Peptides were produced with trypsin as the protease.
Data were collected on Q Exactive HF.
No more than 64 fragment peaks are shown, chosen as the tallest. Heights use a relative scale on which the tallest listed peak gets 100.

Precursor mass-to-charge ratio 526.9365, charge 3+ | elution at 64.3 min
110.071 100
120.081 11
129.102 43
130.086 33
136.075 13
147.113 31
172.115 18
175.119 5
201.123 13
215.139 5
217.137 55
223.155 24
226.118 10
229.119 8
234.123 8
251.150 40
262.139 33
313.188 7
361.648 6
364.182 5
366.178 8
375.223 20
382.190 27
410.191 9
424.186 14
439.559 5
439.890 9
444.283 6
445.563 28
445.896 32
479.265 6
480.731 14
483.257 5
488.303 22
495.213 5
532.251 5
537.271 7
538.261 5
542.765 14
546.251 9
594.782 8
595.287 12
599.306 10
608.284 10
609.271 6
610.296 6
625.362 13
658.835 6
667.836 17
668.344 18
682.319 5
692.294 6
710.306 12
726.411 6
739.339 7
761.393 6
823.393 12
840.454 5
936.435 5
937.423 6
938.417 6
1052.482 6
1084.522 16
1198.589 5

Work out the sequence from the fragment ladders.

Neutral mass 1577.788 Da (precursor m/z 526.9365, 3+).

Stepping through the y ions from the C-terminus, beginning from water plus a proton (19.018):
y1 147.113: +128.095 = K
y2 262.139: +115.026 = D
y3 375.223: +113.084 = L/I
y4 488.303: +113.080 = L/I
y5 625.362: +137.059 = H
y6 726.411: +101.049 = T
y7 840.454: +114.043 = N
y9 1084.522: +244.068 = maybe D + E; order not shown
From the last y ion up to MH+: 494.27 = residues not identified by this step

b ladder from the N-terminus, baseline proton = 1.007:
b ion 382.190: +381.183 = residues not identified by this step
b ion 610.296: +228.106 = maybe D + L/I, or E + V, or M + P; order not shown
b ion 739.339: +129.043 = E

b 382.190 plus y 1084.522 differs from the neutral mass plus two protons by 113.09 = L/I
b 610.296 plus y 1084.522 differs from the neutral mass plus two protons by 115.02 = D

Putting the steps together: [381.183]LDENTHLLDK. This is not a full sequence. Any L could be I.

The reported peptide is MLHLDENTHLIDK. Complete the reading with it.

381.183: MLH, 381.183 by calculation
Its calculated mass is 1577.787 Da, and the precursor gives 1577.788.

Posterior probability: 99%
Peak identities:
| m/z | ion |
|---|---|
| 110.07 | immonium H |
| 129.10 | y1-18 |
| 130.09 | y1-17 |
| 147.11 | y1 |
| 201.12 | internal LD-28 |
| 217.14 | a2 |
| 223.16 | internal LH-28 |
| 229.12 | internal LD |
| 251.15 | internal LH |
| 262.14 | y2 |
| 313.19 | y5^2+ |
| 364.18 | b3-18 |
| 366.18 | internal HLD |
| 375.22 | y3 |
| 382.19 | b3 |
| 483.26 | y12^3+ |
| 488.30 | y4 |
| 542.77 | y9^2+ |
| 546.25 | b9^2+ |
| 599.31 | y10^2+ |
| 610.30 | b5 |
| 625.36 | y5 |
| 658.84 | y11-18^2+ |
| 667.84 | y11^2+ |
| 726.41 | y6 |
| 739.34 | b6 |
| 840.45 | y7 |
| 1084.52 | y9 |